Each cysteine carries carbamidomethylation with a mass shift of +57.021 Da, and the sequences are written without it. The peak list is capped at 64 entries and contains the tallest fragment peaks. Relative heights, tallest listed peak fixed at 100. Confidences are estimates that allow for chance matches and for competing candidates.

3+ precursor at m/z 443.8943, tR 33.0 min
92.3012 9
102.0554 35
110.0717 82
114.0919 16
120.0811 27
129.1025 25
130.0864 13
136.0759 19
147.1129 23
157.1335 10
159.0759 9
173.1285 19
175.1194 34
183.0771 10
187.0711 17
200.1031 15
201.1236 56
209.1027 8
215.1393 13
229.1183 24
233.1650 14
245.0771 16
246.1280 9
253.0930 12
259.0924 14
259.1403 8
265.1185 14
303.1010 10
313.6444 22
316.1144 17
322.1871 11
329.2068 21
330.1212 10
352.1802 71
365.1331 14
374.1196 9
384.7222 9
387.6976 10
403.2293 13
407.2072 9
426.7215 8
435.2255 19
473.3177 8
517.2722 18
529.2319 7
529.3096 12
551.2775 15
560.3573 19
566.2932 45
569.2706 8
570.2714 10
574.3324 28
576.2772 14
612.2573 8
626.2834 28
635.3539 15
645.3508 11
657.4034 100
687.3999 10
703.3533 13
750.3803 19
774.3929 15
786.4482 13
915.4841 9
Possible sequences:
1. VEADEEPSAVRK, probability 0.99
Formula: C55H92N16O22 | Calculated monoisotopic mass: 1328.6572 Da | Mass error: +2.9 ppm | Intensity explained: 32% | Bonds covered: 7 of 11 | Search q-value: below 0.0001 | Species: Mus musculus | Precursor neutral mass: 1328.661 Da | Order taken from the database: V1-E2, A3-D4, A9-R11
Labelled peaks: 102.0554: immonium E, 129.1025: y1-H2O+, 130.0864: y1-NH3+, 147.1129: y1+, 201.1236: a2+, 229.1183: b2+, 316.1144: int. EAD, 329.2068: y6++, 374.1196: int. DEE, 384.7222: y7-H2O++, 473.3177: y4+, 551.2775: y10++, 560.3573: y5+, 657.4034: y6+, 786.4482: y7+, 915.4841: y8+

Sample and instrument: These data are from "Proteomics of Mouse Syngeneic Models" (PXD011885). Taxon: Mus musculus. Conditions of this sample: strain: MC38; tumor type: colorectal cancer; extract: membrane-enriched fraction. Digestion enzyme: trypsin. Measured on Q Exactive (HCD).